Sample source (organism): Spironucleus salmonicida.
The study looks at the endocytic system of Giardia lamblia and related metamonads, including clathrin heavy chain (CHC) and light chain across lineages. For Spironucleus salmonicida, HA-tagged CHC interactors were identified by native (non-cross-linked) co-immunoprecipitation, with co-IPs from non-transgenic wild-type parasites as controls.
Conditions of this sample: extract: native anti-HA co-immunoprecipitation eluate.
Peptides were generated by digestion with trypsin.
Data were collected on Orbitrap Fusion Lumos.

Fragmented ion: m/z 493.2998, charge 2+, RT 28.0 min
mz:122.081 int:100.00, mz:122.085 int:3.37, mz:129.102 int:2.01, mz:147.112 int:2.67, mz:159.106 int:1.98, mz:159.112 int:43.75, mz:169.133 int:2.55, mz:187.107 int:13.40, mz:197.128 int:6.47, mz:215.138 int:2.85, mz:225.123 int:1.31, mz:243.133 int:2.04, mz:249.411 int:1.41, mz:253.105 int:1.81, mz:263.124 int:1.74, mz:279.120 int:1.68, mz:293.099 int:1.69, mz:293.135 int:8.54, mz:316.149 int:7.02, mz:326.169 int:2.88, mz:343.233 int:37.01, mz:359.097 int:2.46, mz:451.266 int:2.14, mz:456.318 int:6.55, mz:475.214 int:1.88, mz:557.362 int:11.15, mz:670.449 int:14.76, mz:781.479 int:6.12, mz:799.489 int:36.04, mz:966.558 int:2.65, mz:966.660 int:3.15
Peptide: SVEITLPVK 99%
Modifications: none; Share of listed intensity explained: 59%; Backbone bonds with an ion: 6 of 8; Residues the ladder does not order: S1-V2, P7-V8
Interpreted peaks:
147.112 → y1
343.233 → y3
456.318 → y4
557.362 → y5
670.449 → y6
799.489 → y7
187.107 → b2
316.149 → b3
129.102 → y1-18
781.479 → y7-18
159.112 → a2
169.133 → PV-28 internal
197.128 → PV internal
215.138 → IT internal
225.123 → EI-18 internal
243.133 → EI internal